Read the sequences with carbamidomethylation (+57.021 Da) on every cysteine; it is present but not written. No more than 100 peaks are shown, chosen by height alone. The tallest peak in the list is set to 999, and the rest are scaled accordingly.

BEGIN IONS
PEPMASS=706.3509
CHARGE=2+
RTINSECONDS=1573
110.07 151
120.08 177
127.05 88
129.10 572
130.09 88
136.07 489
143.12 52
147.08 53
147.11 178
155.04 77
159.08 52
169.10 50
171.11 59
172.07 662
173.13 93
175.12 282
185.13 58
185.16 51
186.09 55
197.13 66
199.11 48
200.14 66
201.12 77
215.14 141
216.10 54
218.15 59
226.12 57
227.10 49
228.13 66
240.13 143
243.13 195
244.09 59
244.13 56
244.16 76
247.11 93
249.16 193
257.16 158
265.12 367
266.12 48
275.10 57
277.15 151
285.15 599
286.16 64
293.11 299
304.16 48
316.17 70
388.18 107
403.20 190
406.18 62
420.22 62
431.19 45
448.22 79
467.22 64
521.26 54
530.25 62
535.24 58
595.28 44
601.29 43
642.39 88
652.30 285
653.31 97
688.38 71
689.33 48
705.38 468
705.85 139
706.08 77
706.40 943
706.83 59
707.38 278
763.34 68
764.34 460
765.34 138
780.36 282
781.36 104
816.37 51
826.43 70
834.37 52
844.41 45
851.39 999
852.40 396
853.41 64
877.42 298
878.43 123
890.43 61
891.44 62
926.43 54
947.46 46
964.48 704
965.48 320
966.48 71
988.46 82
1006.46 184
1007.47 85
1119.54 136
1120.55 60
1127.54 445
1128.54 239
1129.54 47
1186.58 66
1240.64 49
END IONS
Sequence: GNLYIAQGQYER
Match confidence: 0.99
Modified residues: none; Chemical formula: C62H94N18O20; Calculated mass: 1410.6892 Da; Precursor mass error: -1.4 ppm; Share of listed intensity explained: 52%; Cleavages seen: 10 of 11; Neutral mass: 1410.687 Da; Order not shown by the fragments: G1-N2
Fragment ions:
175.12	y1
304.16	y2
467.22	y3
595.28	y4
652.30	y5
780.36	y6
851.39	y7
964.48	y8
1127.54	y9
172.07	b2
285.15	b3
448.22	b4
763.34	y6-NH3
834.37	y7-NH3
947.46	y8-NH3
155.04	b2-NH3
431.19	b4-NH3
257.16	a3
420.22	a4
185.13	IA internal
186.09	QG internal
200.14	NL-CO internal
228.13	NL internal
249.16	LY-CO internal
265.12	YE-CO internal
275.10	YE-H2O internal
277.15	LY internal
293.11	YE internal
136.07	Imm-Y
266.12	YE-CO internal iso1
286.16	b3 iso1
653.31	y5 iso1
781.36	y6 iso1
852.40	y7 iso1
853.41	y7 iso2
965.48	y8 iso1
966.48	y8 iso2
1128.54	y9 iso1
1129.54	y9 iso2

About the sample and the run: The proteins underwent trypsin digestion. The measurements used Orbitrap Exploris 480 as the mass spectrometer and HCD for fragmentation.